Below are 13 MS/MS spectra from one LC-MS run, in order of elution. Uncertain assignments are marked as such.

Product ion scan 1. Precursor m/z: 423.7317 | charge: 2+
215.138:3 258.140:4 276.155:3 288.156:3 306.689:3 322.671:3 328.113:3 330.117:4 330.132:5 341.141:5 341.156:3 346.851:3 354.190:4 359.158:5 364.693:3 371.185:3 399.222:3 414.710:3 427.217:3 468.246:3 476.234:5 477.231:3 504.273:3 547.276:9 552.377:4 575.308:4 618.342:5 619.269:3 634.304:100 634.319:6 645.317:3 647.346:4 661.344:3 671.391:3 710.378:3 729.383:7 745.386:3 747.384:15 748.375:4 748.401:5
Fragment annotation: y2 276.155; y4 476.234; y5 547.276; y6 634.304; y7 747.384; y7-H2O 729.383; int SAAE 359.158
Top candidate: VISAAEEK - 95%
Mass error: -0.7 ppm
Protein's organism: Candidatus Lokiarchaeum
Precursor neutral mass: 845.449 Da
Order taken from the database: A5-E6, E7-K8

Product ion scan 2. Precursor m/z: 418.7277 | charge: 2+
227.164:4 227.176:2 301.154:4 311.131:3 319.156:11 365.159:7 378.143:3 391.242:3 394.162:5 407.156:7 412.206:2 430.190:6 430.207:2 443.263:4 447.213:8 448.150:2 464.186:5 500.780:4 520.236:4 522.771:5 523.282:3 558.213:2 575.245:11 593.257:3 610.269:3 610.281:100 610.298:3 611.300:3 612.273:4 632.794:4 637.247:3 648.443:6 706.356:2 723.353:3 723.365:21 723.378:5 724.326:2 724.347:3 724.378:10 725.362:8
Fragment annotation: y3 319.156; y4 447.213; y5 610.281; y6 723.365; b2 227.176; y3-H2O 301.154; y4-NH3 430.190; y5-NH3 593.257; int YQD 407.156; int IYQD 520.236
Top candidate: IIYQDGK - 80%
Precursor neutral mass: 835.441 Da

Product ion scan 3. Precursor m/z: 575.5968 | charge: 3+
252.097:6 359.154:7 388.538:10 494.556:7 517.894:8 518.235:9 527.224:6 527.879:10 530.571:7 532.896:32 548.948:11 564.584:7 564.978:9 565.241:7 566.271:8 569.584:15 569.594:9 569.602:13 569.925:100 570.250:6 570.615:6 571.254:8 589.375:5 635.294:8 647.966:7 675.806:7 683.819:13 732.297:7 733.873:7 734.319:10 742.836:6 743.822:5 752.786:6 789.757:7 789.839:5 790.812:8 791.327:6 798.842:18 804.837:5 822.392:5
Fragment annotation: -
Top candidate: unassigned
Precursor neutral mass: 1723.769 Da

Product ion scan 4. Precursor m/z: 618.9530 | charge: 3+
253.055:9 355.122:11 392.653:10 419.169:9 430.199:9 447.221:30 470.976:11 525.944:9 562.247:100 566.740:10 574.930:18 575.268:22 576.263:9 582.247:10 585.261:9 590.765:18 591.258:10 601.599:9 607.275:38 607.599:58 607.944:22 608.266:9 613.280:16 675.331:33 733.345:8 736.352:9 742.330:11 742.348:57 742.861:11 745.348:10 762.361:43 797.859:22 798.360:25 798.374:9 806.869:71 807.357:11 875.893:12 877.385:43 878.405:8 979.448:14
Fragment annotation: y4 447.221; y5 562.247; y6 675.331; y7 762.361; y8 877.385; y13++ 742.348; y14++ 806.869; b10++ 590.765; y13-H2O++ 733.345; y14-H2O++ 797.859; y14-NH3++ 798.360; b3-NH3 355.122; b10-NH3++ 582.247; precursor-NH3+++ 613.280
Top candidate: NQEFKTETDSLDGDQK - 90%
Mass error: +5.0 ppm
Protein's organism: Candidatus Lokiarchaeum
Precursor neutral mass: 1853.837 Da
Order taken from the database: N1-Q2, F4-T8, G13-K16

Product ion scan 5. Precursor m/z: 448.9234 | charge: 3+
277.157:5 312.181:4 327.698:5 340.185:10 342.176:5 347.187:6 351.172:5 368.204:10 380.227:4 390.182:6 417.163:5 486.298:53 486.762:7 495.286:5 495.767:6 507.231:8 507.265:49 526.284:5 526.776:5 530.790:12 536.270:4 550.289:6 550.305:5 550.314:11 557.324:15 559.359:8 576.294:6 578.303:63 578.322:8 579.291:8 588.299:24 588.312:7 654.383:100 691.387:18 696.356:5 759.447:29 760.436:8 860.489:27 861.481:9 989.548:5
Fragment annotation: -
Top candidate: none found
Precursor neutral mass: 1343.748 Da

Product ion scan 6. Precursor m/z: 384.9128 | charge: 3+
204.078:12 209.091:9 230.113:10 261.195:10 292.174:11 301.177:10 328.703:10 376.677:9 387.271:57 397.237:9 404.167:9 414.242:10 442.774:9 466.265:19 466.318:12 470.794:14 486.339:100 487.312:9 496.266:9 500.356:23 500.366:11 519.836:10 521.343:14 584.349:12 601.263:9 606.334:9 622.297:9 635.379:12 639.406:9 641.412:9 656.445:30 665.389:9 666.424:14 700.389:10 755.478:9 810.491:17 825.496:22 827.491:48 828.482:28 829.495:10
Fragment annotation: -
Top candidate: no peptide assigned
Precursor neutral mass: 1151.717 Da

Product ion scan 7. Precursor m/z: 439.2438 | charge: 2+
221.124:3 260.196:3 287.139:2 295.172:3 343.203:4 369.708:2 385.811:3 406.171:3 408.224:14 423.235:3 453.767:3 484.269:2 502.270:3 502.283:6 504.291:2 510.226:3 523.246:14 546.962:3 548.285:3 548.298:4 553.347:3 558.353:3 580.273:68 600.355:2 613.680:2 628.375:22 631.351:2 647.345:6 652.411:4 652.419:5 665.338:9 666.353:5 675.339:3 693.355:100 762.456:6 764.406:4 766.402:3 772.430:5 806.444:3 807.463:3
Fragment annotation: y4 408.224; y5 523.246; y6 580.273; y7 693.355; y8 806.444; y7-H2O 675.339
Top candidate: ALLGDGGFK - 95%
Mass error: +2.9 ppm
Protein's organism: Candidatus Lokiarchaeum
Precursor neutral mass: 876.473 Da
Order taken from the database: G6-K9
Likely also present: HPPAVYVLPPAR (3+), giving y5 553.347; y6 652.411; b6 665.338; b7 764.406

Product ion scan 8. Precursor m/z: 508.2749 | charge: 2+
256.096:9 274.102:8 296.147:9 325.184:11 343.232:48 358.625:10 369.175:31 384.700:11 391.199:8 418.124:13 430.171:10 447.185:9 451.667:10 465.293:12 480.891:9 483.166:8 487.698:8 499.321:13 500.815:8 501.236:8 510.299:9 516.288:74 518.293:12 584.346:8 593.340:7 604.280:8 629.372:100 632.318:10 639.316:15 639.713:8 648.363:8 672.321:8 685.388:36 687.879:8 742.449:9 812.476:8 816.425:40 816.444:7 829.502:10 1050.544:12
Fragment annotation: y5 516.288; y6 629.372; y7 742.449; y8 829.502; b3 274.102; y8-NH3 812.476; b3-H2O 256.096; b4-H2O 369.175
Top candidate: DASLIGGNLR - 70%
Precursor neutral mass: 1014.535 Da

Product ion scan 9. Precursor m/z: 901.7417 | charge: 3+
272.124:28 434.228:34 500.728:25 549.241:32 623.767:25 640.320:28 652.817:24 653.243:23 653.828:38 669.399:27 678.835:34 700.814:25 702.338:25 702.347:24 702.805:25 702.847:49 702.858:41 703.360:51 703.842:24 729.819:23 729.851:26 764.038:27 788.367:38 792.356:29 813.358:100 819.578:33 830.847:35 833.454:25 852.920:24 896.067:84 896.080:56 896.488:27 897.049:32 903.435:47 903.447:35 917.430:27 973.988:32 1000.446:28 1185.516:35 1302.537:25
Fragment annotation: -
Top candidate: no confident match
Precursor neutral mass: 2702.203 Da

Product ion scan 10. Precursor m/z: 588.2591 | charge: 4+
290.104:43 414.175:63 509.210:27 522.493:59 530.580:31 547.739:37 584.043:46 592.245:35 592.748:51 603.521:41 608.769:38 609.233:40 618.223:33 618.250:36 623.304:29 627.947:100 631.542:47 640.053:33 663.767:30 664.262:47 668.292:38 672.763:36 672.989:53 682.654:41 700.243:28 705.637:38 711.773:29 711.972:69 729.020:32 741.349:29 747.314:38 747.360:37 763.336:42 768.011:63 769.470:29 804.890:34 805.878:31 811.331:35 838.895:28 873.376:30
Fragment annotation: -
Top candidate: none found
Precursor neutral mass: 2349.007 Da

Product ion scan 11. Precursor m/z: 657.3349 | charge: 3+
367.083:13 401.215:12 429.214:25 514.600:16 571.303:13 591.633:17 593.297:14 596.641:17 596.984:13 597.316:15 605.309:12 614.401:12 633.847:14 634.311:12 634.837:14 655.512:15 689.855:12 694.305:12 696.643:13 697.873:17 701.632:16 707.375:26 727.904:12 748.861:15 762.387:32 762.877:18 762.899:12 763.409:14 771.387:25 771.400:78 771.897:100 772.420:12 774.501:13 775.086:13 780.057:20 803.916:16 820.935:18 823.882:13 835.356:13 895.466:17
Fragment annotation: y12++ 771.400; y13++ 820.935; b4 429.214; y10-H2O++ 633.847; y11-H2O++ 697.873; y12-H2O++ 762.387; y12-NH3++ 762.877; a4 401.215; y12++ isotope 771.897
Top candidate: (pyro)-QAFVEQMNHEFIRPLK - 60%
Precursor neutral mass: 1968.983 Da

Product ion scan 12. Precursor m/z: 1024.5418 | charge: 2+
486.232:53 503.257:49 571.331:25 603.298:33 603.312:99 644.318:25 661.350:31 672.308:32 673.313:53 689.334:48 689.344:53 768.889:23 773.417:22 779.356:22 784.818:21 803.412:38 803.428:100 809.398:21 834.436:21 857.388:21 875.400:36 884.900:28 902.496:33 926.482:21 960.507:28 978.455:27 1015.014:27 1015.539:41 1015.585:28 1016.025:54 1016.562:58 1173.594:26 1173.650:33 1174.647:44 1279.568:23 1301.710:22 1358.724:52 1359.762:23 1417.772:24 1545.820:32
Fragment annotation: -
Top candidate: no peptide assigned
Precursor neutral mass: 2047.069 Da

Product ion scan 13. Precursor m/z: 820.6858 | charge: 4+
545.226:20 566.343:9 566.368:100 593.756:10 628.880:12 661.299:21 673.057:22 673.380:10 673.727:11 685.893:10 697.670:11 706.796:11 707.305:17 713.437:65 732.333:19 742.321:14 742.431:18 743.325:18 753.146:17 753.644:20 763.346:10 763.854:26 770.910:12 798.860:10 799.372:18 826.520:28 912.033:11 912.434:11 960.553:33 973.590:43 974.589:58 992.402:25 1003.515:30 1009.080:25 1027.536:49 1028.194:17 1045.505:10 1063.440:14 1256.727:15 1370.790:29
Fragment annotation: -
Top candidate: no peptide assigned
Precursor neutral mass: 3278.714 Da

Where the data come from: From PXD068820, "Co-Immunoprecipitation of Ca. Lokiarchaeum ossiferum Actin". In terms of species, the sample is from Candidatus Lokiarchaeum ossiferum. Recorded for this sample: material: formaldehyde-crosslinked cell lysate; treatment: anti-Lokiactin antibody pull-down; extract: immunoprecipitation, on-bead digest. Digestion protease: trypsin. Recorded on timsTOF HT.